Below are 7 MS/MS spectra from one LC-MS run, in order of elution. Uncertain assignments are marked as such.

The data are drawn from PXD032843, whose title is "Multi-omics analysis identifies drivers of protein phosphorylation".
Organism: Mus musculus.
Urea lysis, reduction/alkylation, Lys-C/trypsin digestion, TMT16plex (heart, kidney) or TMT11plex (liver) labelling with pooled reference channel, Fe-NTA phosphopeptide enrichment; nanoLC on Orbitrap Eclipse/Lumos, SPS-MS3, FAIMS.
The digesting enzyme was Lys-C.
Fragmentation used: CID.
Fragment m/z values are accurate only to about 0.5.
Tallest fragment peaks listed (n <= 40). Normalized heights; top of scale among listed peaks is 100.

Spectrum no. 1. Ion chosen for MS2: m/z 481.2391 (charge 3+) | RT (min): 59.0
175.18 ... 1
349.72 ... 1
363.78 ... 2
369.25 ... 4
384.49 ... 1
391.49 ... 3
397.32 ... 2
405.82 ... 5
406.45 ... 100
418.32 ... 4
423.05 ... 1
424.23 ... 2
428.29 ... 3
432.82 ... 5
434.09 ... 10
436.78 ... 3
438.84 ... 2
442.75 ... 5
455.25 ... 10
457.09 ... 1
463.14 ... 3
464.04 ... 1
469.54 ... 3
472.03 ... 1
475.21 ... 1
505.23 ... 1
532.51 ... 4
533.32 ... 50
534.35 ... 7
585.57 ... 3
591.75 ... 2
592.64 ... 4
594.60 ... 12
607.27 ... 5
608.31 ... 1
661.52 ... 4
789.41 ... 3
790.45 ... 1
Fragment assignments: nothing assigned
Peptide call: not identified

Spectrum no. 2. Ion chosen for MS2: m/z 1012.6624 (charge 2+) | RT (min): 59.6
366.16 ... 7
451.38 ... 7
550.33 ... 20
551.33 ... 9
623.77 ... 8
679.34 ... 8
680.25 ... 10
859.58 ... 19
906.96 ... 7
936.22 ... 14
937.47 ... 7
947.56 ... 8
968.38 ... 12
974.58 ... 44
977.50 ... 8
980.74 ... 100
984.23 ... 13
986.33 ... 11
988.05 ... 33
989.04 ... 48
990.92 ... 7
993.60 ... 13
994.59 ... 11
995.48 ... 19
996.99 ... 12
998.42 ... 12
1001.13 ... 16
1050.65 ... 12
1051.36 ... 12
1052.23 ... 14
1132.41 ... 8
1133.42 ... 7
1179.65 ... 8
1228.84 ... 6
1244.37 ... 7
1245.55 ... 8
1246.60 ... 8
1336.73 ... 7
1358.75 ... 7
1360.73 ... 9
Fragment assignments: nothing assigned
Peptide call: unknown

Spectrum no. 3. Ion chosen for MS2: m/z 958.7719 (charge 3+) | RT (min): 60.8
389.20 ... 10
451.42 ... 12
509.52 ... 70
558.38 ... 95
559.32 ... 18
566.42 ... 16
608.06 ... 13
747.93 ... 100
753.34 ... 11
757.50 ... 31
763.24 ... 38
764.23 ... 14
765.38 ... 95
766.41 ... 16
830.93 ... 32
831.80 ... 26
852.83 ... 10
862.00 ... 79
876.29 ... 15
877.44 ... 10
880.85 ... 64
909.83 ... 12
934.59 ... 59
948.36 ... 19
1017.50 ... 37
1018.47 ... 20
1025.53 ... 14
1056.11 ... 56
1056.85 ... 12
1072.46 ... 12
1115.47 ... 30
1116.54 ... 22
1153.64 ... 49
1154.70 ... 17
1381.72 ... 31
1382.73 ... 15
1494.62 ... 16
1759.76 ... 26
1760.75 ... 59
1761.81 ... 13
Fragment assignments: 558.38: y_7^2, 509.52: y_7-98^2 or y_6^2, 880.85: b_13^2, 1017.50: y_7-98, 830.93: b_12^2, 757.50: b_11^2, 1115.47: y_7, 1759.76: b_13, 566.42: y_2, 608.06: y_8^2, 451.42: y_1, 753.34: b_4
Peptide call: [TMTpro]-AS[Phospho]PITNDGEDEFVPS[Phospho]DGLDK[TMTpro]
Probability: 0.85
Other contenders: none
Formula: C105[13C]14H188N24[15N]4O49P2
Matched intensity: 34%
Bonds covered: 6 of 19
Order not fixed by the main ion series: A1-I4, T5-E11, P14-L18

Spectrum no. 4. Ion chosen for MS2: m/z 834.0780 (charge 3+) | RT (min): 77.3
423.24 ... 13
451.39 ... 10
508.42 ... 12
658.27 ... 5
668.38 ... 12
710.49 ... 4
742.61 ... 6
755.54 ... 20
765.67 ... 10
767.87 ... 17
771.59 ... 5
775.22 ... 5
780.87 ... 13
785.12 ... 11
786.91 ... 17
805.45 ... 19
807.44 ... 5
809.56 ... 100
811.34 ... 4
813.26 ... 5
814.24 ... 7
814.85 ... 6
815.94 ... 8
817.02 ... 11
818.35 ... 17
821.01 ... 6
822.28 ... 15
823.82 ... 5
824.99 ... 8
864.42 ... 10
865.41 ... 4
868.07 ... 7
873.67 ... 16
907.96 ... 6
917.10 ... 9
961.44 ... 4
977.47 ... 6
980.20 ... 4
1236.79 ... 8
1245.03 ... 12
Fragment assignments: 755.54: y_4, 767.87: b_11-98^2, 873.67: b_12^2, 668.38: y_3, 508.42: y_2, 817.02: b_11^2, 864.42: b_5 or b_12-18^2, 451.39: y_1, 765.67: b_4, 917.10: b_13^2, 868.07: b_13-98^2, 977.47: b_6, 907.96: b_13-18^2, 710.49: b_10-98^2
Peptide call: [TMTpro]-EAFLVLS[Phospho]DEEDLSC[Carbamidomethyl]GK[TMTpro]
Probability: 0.99
Other contenders: none
Formula: C93[13C]14H173N20[15N]4O39PS
Matched intensity: 32%
Bonds covered: 7 of 15
Order not fixed by the main ion series: E1-L4, V5-L6, S7-D11

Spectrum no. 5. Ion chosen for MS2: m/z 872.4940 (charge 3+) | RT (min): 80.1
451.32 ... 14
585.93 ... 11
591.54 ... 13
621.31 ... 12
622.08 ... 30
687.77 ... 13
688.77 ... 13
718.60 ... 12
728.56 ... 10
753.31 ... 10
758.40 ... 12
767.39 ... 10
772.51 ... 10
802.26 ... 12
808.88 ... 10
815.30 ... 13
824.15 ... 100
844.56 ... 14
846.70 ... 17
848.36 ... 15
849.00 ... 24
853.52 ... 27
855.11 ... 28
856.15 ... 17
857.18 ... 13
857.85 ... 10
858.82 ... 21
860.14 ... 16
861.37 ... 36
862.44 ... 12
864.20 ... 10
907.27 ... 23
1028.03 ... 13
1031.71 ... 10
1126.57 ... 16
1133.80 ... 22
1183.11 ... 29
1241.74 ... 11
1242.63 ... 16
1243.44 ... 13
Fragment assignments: nothing assigned
Peptide call: unknown

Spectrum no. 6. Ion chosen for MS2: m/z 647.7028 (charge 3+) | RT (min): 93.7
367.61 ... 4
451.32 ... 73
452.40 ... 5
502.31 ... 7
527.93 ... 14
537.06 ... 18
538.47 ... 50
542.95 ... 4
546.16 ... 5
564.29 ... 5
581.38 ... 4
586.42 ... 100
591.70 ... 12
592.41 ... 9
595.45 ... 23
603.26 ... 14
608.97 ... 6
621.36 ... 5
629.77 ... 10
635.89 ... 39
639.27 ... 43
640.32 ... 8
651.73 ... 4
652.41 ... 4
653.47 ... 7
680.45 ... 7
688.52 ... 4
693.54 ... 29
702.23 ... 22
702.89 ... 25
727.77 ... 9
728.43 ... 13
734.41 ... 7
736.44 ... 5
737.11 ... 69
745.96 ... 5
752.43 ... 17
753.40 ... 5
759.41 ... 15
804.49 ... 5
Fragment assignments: 586.42: b_8-18^2, 451.32: y_1, 538.47: y_2, 639.27: y_3, 693.54: b_10-18^2, 595.45: b_8^2, 702.23: b_10^2, 752.43: y_4, 603.26: b_9-98^2, 640.32: y_3 13C, 734.41: y_4-18, 753.40: y_4 13C, 804.49: b_5-98, 621.36: y_3-18
Peptide call: [TMTpro]-FLAS[Phospho]VSTVLTSK[TMTpro]
Probability: 0.30
Other contenders: [TMTpro]-FIAS[Phospho]VSTVLTSK[TMTpro] - 0.30; [TMTpro]-FLASVS[Phospho]TVLTSK[TMTpro] - 0.25; [TMTpro]-FLASVST[Phospho]VLTSK[TMTpro] - 0.10

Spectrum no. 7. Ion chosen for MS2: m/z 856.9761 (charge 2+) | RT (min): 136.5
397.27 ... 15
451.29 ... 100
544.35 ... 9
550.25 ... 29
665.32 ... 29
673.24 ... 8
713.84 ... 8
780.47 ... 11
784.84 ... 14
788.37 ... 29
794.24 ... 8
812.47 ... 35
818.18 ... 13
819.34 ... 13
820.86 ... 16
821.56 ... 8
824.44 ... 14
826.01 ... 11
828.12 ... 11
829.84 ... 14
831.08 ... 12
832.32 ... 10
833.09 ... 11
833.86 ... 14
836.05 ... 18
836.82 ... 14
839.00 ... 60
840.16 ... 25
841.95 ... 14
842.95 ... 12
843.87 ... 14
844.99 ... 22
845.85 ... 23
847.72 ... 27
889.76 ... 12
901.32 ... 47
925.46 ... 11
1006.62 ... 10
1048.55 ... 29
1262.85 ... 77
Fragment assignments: 451.29: y_1, 901.32: b_8, 812.47: y_4, 665.32: y_3, 788.37: b_7, 1048.55: b_9, 550.25: y_2, 397.27: b_4, 925.46: y_5, 544.35: b_5, 673.24: b_6
Peptide call: [Acetyl]-AGILFEDIFDVK[TMTpro]
Probability: 0.99
Other contenders: none
Formula: C75[13C]7H126N14[15N]2O23
Matched intensity: 40%
Bonds covered: 8 of 11
Order not fixed by the main ion series: A1-L4